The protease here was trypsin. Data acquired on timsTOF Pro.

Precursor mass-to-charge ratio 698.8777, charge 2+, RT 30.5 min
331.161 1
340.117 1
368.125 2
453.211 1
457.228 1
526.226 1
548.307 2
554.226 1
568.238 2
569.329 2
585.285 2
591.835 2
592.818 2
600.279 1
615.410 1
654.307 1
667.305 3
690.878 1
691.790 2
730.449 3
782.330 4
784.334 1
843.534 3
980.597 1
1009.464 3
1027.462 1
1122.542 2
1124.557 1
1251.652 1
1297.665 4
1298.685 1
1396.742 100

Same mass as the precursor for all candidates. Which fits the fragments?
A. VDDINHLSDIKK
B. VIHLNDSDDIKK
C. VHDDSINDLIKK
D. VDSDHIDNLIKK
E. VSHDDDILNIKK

D - VDSDHIDNLIKK. Matching b and y ions: 4 for A, 3 for B, 7 for C, 12 for D and 7 for E.

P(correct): 99%
Matched peaks:
| m/z | ion |
|---|---|
| 615.410 | y5 |
| 730.449 | y6 |
| 843.534 | y7 |
| 980.597 | y8 |
| 548.307 | y9(2+) |
| 591.835 | y10(2+) |
| 1297.665 | y11 |
| 554.226 | b5 |
| 667.305 | b6 |
| 782.330 | b7 |
| 1009.464 | b9 |
| 1122.542 | b10 |
| 526.226 | a5 |
| 1396.742 | precursor |